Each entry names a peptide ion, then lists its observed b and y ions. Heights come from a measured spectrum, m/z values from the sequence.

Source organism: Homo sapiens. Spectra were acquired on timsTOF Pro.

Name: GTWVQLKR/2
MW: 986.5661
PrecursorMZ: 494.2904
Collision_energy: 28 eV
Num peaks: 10
303.214 13 y2
345.156 56 b3
416.298 23 y3
444.224 62 b4
544.357 82 y4
643.425 100 y5
685.367 29 b6
813.462 24 b7
829.504 82 y6
930.552 22 y7

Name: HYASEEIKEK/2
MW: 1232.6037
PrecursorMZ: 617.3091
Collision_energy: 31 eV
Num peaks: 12
276.155 100 y2
301.130 70 b2
372.167 73 b3
404.250 93 y3
517.334 68 y4
646.377 37 y5
717.284 98 b6
775.420 17 y6
830.368 35 b7
933.489 33 y8
1087.505 37 b9
1096.552 35 y9

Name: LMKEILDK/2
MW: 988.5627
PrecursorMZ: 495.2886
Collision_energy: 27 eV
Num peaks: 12
245.132 17 b2
262.140 9 y2
373.227 29 b3
375.224 22 y3
488.308 32 y4
502.269 18 b4
615.353 24 b5
617.350 34 y5
728.438 10 b6
745.445 100 y6
843.464 10 b7
876.486 23 y7

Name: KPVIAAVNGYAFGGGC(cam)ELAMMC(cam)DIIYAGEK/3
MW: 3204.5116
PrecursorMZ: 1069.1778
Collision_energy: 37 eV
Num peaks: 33
333.177 100 y3
404.214 27 y4
438.307 34 b4
509.345 58 b5
542.811 58 b11^2
567.277 25 y5
580.382 25 b6
679.450 8 b7
680.361 36 y6
846.414 53 b17^2
902.956 69 b18^2
908.472 16 y8
938.475 64 b19^2
1013.578 8 b10
1061.459 43 y19^2
1068.503 32 y9
1069.515 73 b21^2
1084.615 16 b11
1096.978 20 y20^2
1199.543 20 y10
1207.044 40 b23^2
1231.683 17 b12
1263.586 8 b24^2
1264.042 8 y23^2
1288.705 47 b13
1320.128 28 b25^2
1330.584 40 y11
1345.726 8 b14
1401.621 16 y12
1401.660 17 b26^2
1437.178 19 b27^2
1490.689 42 y28^2
1530.210 53 b29^2

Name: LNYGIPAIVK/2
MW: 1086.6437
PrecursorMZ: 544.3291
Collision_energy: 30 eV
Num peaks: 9
228.134 27 b2
246.181 71 y2
430.302 27 y4
527.355 85 y5
640.439 68 y6
697.461 100 y7
729.393 61 b7
860.524 77 y8
974.567 27 y9

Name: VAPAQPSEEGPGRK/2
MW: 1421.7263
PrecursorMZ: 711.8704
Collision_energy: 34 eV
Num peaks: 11
339.203 59 b4
360.235 18 y3
467.261 20 b5
514.310 44 y5
643.352 37 y6
780.389 21 b8
909.431 43 b9
956.480 100 y9
1084.538 56 y10
1155.575 49 y11
1252.628 25 y12

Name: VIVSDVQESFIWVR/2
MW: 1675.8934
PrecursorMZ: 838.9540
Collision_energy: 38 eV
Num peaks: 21
213.160 33 b2
274.187 19 y2
312.228 100 b3
399.260 25 b4
460.267 53 y3
514.287 89 b5
573.351 66 y4
613.356 40 b6
720.419 35 y5
807.451 19 y6
870.457 36 b8
936.494 39 y7
957.489 40 b9
1064.552 45 y8
1104.557 18 b10
1163.621 46 y9
1217.641 40 b11
1278.648 56 y10
1365.680 27 y11
1403.721 16 b12
1464.748 8 y12

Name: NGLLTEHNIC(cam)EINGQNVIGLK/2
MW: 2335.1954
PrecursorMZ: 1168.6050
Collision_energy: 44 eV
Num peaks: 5
430.302 76 y4
499.287 20 b5
628.330 80 b6
1394.673 100 b12
1571.821 76 y14

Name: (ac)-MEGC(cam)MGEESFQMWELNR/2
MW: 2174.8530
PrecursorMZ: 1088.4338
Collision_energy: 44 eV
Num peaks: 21
289.162 70 y2
303.101 34 b2
360.122 53 b3
402.246 51 y3
520.153 53 b4
531.289 100 y4
651.194 51 b5
708.215 45 b6
717.368 31 y5
837.258 41 b7
848.408 17 y6
966.300 10 b8
976.467 63 y7
1053.332 40 b9
1123.535 40 y8
1210.567 47 y9
1328.459 54 b11
1339.610 38 y10
1468.653 19 y11
1525.674 21 y12
1656.714 20 y13

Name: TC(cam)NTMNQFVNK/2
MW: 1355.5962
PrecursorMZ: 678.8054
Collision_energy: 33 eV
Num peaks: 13
262.086 44 b2
360.224 49 y3
376.129 83 b3
477.176 78 b4
507.293 57 y4
608.217 49 b5
635.351 46 y5
749.394 100 y6
880.435 98 y7
981.482 83 y8
997.387 40 b8
1095.525 70 y9
1255.556 59 y10

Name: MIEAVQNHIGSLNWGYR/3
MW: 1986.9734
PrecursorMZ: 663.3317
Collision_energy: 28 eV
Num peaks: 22
245.132 53 b2
374.174 13 b3
445.212 38 b4
544.280 40 b5
581.283 33 y4
590.793 41 b11^2
601.807 47 y10^2
658.828 51 y11^2
672.339 17 b6
695.326 49 y5
722.858 56 y12^2
772.392 64 y13^2
807.910 79 y14^2
808.410 79 y6
872.432 100 y15^2
895.442 35 y7
923.440 30 b8
928.974 7 y16^2
952.464 28 y8
1065.548 16 y9
1202.607 8 y10
1316.649 40 y11

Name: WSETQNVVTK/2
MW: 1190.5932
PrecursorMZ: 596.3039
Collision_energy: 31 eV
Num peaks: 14
248.160 46 y2
274.119 84 b2
347.229 46 y3
446.297 30 y4
504.209 10 b4
560.340 50 y5
632.267 46 b5
688.399 71 y6
789.446 100 y7
845.379 23 b7
918.489 77 y8
944.447 20 b8
1005.521 41 y9
1045.495 53 b9

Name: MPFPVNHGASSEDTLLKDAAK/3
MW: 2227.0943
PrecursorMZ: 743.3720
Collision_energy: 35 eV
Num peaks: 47
218.150 5 y2
289.187 17 y3
376.169 78 b3
404.214 48 y4
412.200 20 b7^2
430.266 49 y8^2
440.710 44 b8^2
473.222 10 b4
476.229 19 b9^2
487.779 12 y9^2
519.745 27 b10^2
532.309 31 y5
552.301 27 y10^2
572.290 34 b5
595.817 24 y11^2
627.782 17 b12^2
639.333 28 y12^2
645.393 45 y6
685.296 40 b13^2
686.333 5 b6
703.362 20 y14^2
735.820 25 b14^2
758.477 24 y7
771.892 25 y15^2
792.362 10 b15^2
823.392 12 b7
828.913 29 y16^2
848.904 31 b16^2
859.525 5 y8
878.447 31 y17^2
880.413 27 b8
926.974 87 y18^2
951.451 15 b9
970.465 34 b18^2
974.552 24 y9
1000.508 100 y19^2
1005.983 27 b19^2
1041.502 33 b20^2
1049.034 40 y20^2
1103.594 16 y10
1190.626 22 y11
1254.557 10 b12
1277.658 10 y12
1348.695 12 y13
1369.584 20 b13
1405.717 23 y14
1542.776 21 y15